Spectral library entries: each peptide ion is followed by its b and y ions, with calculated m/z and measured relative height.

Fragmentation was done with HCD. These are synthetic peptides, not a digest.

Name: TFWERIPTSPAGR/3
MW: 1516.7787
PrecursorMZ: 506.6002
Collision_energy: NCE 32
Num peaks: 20
175.119 51 y1
200.619 33 y4++
232.140 8 y2
244.135 12 y5++
249.123 73 b2
303.178 20 y3
343.185 21 y7++
360.677 10 b5++
399.727 6 y8++
400.230 88 y4
477.778 53 y9++
487.262 55 y5
542.299 165 y10++
588.310 41 y6
635.339 999 y11++
685.363 91 y7
708.873 70 y12++
720.346 30 b5
798.447 17 y8
833.430 17 b6

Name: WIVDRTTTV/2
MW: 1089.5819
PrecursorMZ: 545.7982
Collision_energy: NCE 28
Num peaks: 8
118.086 61 y1
219.134 89 y2
300.171 180 b2
577.330 29 y5
692.357 125 y6
791.426 999 y7
872.462 48 b7
904.510 219 y8

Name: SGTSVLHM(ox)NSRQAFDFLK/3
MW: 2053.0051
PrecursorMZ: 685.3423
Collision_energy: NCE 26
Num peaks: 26
145.061 52 b2
147.113 312 y1
246.108 112 b3
260.197 94 y2
333.140 71 b4
407.265 320 y3
415.197 47 b8++
432.209 105 b5
522.292 15 y4
545.293 52 b6
556.298 22 y9++
593.785 22 b11++
613.320 60 y10++
657.815 57 b12++
682.352 101 b7
686.838 269 y11++
693.333 49 b13++
755.367 777 y12++
766.867 48 b14++
811.909 999 y13++
824.381 690 b15++
861.443 276 y14++
897.915 458 b16++
904.959 341 y15++
954.457 275 b17++
955.483 158 y16++